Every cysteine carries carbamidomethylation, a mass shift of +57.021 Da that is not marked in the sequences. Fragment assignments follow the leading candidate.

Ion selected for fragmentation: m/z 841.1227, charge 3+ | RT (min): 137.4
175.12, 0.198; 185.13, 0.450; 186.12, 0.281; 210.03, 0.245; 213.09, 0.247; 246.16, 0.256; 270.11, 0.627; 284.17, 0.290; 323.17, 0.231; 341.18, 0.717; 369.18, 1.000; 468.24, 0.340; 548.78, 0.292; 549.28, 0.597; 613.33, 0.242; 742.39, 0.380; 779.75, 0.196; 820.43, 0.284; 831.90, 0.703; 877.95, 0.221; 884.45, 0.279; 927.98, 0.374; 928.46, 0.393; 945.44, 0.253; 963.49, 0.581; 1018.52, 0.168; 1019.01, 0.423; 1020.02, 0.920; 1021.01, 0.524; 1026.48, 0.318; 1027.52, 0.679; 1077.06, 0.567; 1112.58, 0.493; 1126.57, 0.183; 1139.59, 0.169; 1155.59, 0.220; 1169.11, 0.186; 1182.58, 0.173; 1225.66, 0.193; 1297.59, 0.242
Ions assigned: {"y9": 945.44, "y11": 1155.59, "y19++": 1020.02, "y21++": 1112.58, "y22++": 1169.11, "y22+++": 779.75, "y23++": 1225.66, "b2": 185.13}
Leading candidate: ALIGKGLDDEVRVPLPNGGEMNVK
Confidence: fairly high
Theoretical neutral mass: 2520.3370 Da; Cleavages seen: 6 of 23; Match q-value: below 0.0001; Protein: Transcription elongation factor GreA (greA, P64283); Location: 130-153; Taxon: Staphylococcus aureus; Residues whose order the peaks leave open: G4-K5, G6-V13, P14-L15, P16-K24

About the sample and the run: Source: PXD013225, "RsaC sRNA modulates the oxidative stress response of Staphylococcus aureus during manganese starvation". In terms of species, the sample is from Staphylococcus aureus. Sample conditions: material: cytoplasmic proteins; method: label-free nanoLC-MS/MS. Digestion: trypsin.